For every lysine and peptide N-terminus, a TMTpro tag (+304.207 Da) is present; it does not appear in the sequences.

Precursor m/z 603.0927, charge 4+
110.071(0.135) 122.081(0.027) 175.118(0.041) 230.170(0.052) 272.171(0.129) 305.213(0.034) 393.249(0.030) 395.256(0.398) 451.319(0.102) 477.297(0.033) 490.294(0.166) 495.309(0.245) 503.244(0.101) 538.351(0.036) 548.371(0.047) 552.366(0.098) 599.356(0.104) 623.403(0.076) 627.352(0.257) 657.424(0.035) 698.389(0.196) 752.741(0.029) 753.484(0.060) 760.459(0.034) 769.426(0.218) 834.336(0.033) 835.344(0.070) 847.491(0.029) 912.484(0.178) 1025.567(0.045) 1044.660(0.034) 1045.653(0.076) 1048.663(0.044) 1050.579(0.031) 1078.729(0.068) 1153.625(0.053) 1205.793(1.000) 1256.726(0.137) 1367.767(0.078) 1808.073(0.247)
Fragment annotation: y1 +K (451.319) | y2 +T (552.366) | y3 +A (623.403) | y4 +H (760.459) | y5 +S (847.491) | y9 (1256.726) | b2 +GQ (490.294) | b3 +H (627.352) | b4 +A (698.389) | b5 +A (769.426) | b6 +E[Methyl] (912.484) | b7 +I (1025.567) | b8 +Q (1153.625) | y10-17 (1367.767) | a3 (599.356) | immonium H (110.071) | intact tag (305.213)
First choice: GQHAAE[Methyl]IQPLAQSHATK
Confidence: highly likely, 90%
Other contenders: none found
Mods: methylation on E6
Chemical formula: C93[13C]14H175N27[15N]4O31
Calculated mass: 2408.3421 Da
Share of listed intensity explained: 40%
Backbone bonds with an ion: 12 of 16
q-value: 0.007
Observed mass: 2408.342 Da

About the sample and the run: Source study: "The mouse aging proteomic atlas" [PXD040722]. Material from Mus musculus was analysed. Recorded for this sample: strain: C57BL/6J; genotype: wild type; mixed in run: ages 6, 15, 24 and 30 months. Enzyme used for proteolysis: trypsin. Acquisition was done on Orbitrap Fusion Lumos.